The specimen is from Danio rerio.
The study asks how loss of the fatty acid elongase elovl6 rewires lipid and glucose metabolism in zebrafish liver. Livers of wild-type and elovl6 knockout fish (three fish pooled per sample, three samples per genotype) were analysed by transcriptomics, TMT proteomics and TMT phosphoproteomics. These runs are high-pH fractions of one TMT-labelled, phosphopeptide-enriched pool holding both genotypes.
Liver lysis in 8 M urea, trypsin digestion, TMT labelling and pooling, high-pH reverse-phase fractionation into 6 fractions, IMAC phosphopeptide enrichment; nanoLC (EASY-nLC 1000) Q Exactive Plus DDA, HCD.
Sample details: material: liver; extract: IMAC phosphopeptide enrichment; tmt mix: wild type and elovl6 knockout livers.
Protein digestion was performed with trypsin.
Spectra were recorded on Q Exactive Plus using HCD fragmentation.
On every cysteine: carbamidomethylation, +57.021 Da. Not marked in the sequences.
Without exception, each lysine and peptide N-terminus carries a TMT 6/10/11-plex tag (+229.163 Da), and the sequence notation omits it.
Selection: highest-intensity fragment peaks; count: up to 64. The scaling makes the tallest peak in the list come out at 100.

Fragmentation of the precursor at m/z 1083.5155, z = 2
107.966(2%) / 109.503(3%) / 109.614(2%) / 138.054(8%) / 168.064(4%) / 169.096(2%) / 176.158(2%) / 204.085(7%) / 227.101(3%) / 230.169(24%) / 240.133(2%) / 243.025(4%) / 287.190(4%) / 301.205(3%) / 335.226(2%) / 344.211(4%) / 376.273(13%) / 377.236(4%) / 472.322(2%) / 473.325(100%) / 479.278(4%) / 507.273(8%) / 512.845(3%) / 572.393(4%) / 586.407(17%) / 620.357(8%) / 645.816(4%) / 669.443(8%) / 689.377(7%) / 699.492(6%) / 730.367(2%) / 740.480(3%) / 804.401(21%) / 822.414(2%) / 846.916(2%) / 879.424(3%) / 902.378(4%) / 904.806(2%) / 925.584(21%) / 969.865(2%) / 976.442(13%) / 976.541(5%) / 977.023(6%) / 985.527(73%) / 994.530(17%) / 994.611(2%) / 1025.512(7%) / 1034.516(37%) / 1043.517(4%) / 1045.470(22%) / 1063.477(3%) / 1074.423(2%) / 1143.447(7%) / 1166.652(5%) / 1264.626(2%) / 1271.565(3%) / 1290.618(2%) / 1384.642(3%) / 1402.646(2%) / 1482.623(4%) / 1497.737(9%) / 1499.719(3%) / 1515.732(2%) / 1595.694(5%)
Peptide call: GGYLS[Phospho]DGDS[Phospho]PELLPK
Estimated confidence: confident
Alternative assignments: none found
Mods: phosphorylation on S5 and phosphorylation on S9
Elemental formula: C84[13C]8H148N18[15N]2O35P2
Precursor mass error: +3.0 ppm
Share of listed intensity explained: 57%
Backbone bonds with an ion: 11 of 14
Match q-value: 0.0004
Protein match: Rho GTPase-activating protein SYDE1 (syde1, E7FA87)
Measured neutral mass: 2165.016 Da
Order taken from the database: S5-D6, G7-D8, P10-E11
Assigned peaks: 376.273: y1 | 473.325: y2 | 586.407: y3 | 699.492: y4 | 925.584: y6 | 1264.626: y9 | 287.190: b1 | 344.211: b2 | 507.273: b3 | 620.357: b4 | 902.378: b6 | 1074.423: b8 | 994.611: y7-H3PO4 | 1166.652: y9-H3PO4 | 689.377: b5-H3PO4 | 804.401: b6-H3PO4 | 976.442: b8-H3PO4 | 1143.447: b9-H3PO4 | 1482.623: b12-H3PO4 | 1595.694: b13-H3PO4 | 479.278: a3 | 1034.516: parent-H3PO4(2+) | 227.101: internal-PE | 230.169: cleaved tag